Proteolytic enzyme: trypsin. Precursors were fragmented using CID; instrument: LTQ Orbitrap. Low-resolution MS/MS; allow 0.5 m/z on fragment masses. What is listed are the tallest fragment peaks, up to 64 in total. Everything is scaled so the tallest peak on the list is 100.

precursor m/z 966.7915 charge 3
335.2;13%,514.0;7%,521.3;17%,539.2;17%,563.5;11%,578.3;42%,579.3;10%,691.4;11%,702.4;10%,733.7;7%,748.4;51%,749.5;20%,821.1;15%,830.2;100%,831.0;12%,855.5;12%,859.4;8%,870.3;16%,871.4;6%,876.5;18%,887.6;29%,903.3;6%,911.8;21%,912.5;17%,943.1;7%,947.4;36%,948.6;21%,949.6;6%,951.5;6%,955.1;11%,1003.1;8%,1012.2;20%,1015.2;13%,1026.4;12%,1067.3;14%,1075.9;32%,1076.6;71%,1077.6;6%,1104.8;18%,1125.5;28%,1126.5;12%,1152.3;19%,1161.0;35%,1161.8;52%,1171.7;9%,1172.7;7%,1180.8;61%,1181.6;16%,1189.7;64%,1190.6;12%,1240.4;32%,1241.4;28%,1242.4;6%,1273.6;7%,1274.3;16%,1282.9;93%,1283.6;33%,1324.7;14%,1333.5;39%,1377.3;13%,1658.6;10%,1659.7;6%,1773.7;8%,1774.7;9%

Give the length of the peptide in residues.
A total of 29 residues.

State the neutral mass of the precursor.
2897.353 Da, the result of (m/z minus 1.00728) times 3.

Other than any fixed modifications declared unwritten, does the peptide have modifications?
No, nothing to report.

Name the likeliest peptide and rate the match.
THGAGDPSFVGVDPEGGELEAQGLGWTSK 99%

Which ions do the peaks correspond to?
y3 335.2
b11++ 514.0
y4 521.3
b6 539.2
b12++ 563.5
y5 578.3
y5 isotope 579.3
y6 691.4
b15++ 733.7
y7 748.4
y7 isotope 749.5
y16-H2O++ 821.1
y16++ 830.2
b18++ 855.5
y8-NH3 859.4
b9 870.3
b9 isotope 871.4
y8 876.5
y17++ 887.6
b19++ 911.8
y9 947.4
b10-H2O 951.5
b21-H2O++ 1003.1
b21++ 1012.2
y20++ 1015.2
b11 1026.4
b22-H2O++ 1067.3
b22++ 1075.9
y10 1076.6
y10 isotope 1077.6
b23++ 1104.8
b12 1125.5
b12 isotope 1126.5
b24-H2O++ 1152.3
b24++ 1161.0
y11-H2O or y23-H2O++ 1171.7
y23++ 1180.8
y11 or b25++ 1189.7
b13 1240.4
b13 isotope 1241.4
b26-H2O++ 1273.6
b26++ 1282.9
b27++ 1333.5
y16 1658.6
y16 isotope 1659.7
y17 1773.7
y17 isotope 1774.7

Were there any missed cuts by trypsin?
Count: 0.